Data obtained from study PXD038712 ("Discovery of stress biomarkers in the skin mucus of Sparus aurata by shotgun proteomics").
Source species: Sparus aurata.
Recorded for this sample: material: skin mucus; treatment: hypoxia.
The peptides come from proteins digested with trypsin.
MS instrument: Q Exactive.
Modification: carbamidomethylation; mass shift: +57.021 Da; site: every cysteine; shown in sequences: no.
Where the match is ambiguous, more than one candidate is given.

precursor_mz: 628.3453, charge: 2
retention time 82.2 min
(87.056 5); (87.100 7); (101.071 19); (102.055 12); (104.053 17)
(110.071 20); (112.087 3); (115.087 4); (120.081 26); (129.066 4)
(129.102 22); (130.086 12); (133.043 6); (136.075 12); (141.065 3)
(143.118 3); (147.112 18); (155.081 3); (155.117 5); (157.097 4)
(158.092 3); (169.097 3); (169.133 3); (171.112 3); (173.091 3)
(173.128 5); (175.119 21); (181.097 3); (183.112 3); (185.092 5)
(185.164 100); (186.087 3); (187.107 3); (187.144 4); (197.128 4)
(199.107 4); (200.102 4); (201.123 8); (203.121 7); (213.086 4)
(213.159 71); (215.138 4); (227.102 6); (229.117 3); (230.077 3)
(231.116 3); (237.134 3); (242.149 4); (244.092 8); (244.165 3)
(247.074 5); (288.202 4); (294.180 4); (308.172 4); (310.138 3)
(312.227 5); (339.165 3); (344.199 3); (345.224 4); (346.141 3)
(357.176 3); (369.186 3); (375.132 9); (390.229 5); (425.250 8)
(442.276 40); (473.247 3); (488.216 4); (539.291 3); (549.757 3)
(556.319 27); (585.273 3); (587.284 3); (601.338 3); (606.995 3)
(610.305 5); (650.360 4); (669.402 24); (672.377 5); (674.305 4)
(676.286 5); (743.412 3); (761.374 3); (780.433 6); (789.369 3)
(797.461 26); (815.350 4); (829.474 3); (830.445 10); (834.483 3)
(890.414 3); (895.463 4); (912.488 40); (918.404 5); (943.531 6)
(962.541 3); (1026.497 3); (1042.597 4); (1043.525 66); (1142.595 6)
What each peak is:
* 175.119 = y1 +R
* 288.202 = y2 +L
* 345.224 = y3 +G
* 442.276 = y4 +P
* 556.319 = y5 +N
* 669.402 = y6 +L
* 797.461 = y7 +Q
* 912.488 = y8 +D
* 1043.525 = y9 +M
* 1142.595 = y10 +V
* 213.159 = b2 +IV
* 344.199 = b3 +M
* 587.284 = b5 +DQ
* 158.092 = y1-NH3
* 425.250 = y4-NH3
* 539.291 = y5-NH3
* 780.433 = y7-NH3
* 895.463 = y8-NH3
* 1026.497 = y9-NH3
* 185.164 = a2
* 143.118 = int(GL-CO)
* 155.081 = int(PG)
* 171.112 = int(GL)
* 203.121 = int(VM-CO)
* 231.116 = int(VM)
* 242.149 = int(QL)
* 244.092 = int(DQ)
* 247.074 = int(MD)
* 346.141 = int(VMD)
* 357.176 = int(DQL)
* 375.132 = int(MDQ)
* 488.216 = int(MDQL)
* 87.056 = N immonium
* 101.071 = Q immonium
* 104.053 = M immonium
* 112.087 = R-NH3 immonium
Best candidate: IVMDQLNPGLR
Estimated confidence: confident
Modified residues: none | Mass error: +0.5 ppm | Backbone bonds with an ion: 10 of 10 | Taxon: Sparus aurata | Measured neutral mass: 1254.676 Da